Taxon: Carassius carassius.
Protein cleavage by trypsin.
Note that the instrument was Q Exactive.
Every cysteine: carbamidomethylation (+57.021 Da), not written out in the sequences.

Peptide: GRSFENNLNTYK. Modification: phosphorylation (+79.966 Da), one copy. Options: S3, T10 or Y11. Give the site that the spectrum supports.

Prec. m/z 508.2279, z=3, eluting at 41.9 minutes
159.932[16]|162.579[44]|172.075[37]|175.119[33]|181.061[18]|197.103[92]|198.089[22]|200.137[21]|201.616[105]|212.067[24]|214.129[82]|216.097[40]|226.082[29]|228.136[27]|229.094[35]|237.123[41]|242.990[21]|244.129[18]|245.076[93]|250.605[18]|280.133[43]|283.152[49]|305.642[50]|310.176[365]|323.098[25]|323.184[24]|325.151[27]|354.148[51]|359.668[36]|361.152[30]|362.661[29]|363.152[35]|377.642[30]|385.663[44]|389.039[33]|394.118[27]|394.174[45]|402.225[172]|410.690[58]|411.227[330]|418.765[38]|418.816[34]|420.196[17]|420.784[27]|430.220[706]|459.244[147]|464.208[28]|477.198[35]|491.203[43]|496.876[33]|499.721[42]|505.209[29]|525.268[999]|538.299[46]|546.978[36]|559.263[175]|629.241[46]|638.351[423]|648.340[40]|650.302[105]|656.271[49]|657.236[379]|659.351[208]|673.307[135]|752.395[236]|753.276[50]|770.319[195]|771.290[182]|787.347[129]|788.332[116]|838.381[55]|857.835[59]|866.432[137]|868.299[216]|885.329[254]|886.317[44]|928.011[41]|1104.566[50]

There is a fit between y4 at 525.268, y5 at 638.351 and b5 at 657.236 and S3, and none between y4 at 525.268, y5 at 638.351 and b5 at 657.236 and T10. y4 at 525.268, y5 at 638.351 and b5 at 657.236 can be matched with the modification on S3, but not with it on Y11. The modification is assigned to S3: GRS(ph)FENNLNTYK.

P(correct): 0.99
Interpreted peaks: 525.268 = y4, 430.220 = b4-H3PO4, 638.351 = y5, 657.236 = b5, 310.176 = y2, 411.227 = y3, 885.329 = b7, 752.395 = y6, 868.299 = b7-NH3, 771.290 = b6, 559.263 = b5-H3PO4, 866.432 = y7, 673.307 = b6-H3PO4, 787.347 = b7-H3PO4, 197.103 = b2-NH3, 214.129 = b2, 753.276 = b6-H2O, 283.152 = b3-H3PO4, 629.241 = a5, 394.174 = b7-H3PO4²⁺, 280.133 = b5-H3PO4²⁺, 491.203 = b8-NH3²⁺, 216.097 = int(NT), 229.094 = int(NN), 228.136 = int(NL), 198.089 = int(NT-H2O), 200.137 = int(NL-CO)